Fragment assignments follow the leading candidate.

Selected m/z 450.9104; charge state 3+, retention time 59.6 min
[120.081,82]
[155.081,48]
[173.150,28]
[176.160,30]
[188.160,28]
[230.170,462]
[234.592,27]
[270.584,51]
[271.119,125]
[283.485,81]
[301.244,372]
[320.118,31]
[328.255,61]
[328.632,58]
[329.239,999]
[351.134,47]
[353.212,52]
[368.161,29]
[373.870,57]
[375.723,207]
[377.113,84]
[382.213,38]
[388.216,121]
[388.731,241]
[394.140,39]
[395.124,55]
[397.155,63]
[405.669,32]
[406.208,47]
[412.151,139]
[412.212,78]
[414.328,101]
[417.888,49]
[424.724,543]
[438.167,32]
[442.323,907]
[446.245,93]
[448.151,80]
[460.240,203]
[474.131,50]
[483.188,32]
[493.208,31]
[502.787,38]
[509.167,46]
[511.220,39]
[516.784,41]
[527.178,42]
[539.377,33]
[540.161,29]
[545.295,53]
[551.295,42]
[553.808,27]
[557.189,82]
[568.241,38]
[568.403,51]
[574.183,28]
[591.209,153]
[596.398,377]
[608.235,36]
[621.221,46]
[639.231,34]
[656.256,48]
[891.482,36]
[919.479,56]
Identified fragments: 329.24 is b1; 442.32 is b2; 230.17 is tag ion; 596.40 is b4; 301.24 is a1; 414.33 is a2; 919.48 is b7; 568.40 is a4; 656.26 is y6; 155.08 is internal-PG; 891.48 is a7; 639.23 is y6-NH3; 539.38 is b3
Potential peptides:
#1 (tmt)-VLPGVDALSNV and a calcium ion in place of two protons (+37.947 Da), position not fixed by the fragments [0.90]
Species: Mus musculus
Observed mass: 1349.709 Da

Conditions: Source organism: Mus musculus. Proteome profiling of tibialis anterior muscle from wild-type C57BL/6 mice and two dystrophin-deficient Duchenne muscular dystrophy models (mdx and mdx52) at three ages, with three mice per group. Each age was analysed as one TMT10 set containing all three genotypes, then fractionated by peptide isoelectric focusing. Proteolytic enzyme: trypsin. Fragmentation: HCD; instrument: Q Exactive.